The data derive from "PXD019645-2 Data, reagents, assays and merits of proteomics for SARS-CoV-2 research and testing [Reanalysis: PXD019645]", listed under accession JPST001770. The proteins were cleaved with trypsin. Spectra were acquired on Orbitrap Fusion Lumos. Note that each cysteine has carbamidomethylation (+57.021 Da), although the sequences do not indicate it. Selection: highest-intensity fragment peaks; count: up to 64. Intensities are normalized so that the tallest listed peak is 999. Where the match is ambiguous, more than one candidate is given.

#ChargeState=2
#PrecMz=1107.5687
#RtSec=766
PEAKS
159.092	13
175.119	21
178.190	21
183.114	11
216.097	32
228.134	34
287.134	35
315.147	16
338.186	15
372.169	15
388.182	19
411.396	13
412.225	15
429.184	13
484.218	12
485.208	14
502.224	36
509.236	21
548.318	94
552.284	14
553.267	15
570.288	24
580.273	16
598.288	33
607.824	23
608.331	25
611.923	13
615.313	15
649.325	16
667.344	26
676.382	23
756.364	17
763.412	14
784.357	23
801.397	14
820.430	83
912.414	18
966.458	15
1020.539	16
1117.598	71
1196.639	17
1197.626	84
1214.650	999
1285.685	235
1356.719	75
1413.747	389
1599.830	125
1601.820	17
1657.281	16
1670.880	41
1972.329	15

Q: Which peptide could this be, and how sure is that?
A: {"LNTTNAWGAAPPSLGSQPLYR": "99%"}

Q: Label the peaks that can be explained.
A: 1214.650: y11, 1413.747: y14, 1285.685: y12, 1599.830: y15, 548.318: y4, 1197.626: y11-NH3, 820.430: y7, 1356.719: y13, 1117.598: y10, 1670.880: y16, 287.134: internal TNA, 228.134: b2, 598.288: b6-NH3, 216.097: internal NT, 608.331: y11^2 iso1, 570.288: internal PSLGSQ, 607.824: y11^2, 676.382: y5, 784.357: b7-NH3, 175.119: y1, 388.182: internal TTNA, 912.414: b9-NH3, 1196.639: y11-H2O, 1020.539: y9, 315.147: internal AWG, 338.186: y2, 372.169: internal NAW, 615.313: b6, 412.225: b4-H2O, 801.397: b7, 763.412: y6, 159.092: imm W

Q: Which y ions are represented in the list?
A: y1, y2, y4, y5, y6, y7, y9, y10, y11, y12, y13, y14, y15 and y16.

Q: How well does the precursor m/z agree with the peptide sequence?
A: We calculate m/z 1107.5687, so the error is 0.0 ppm.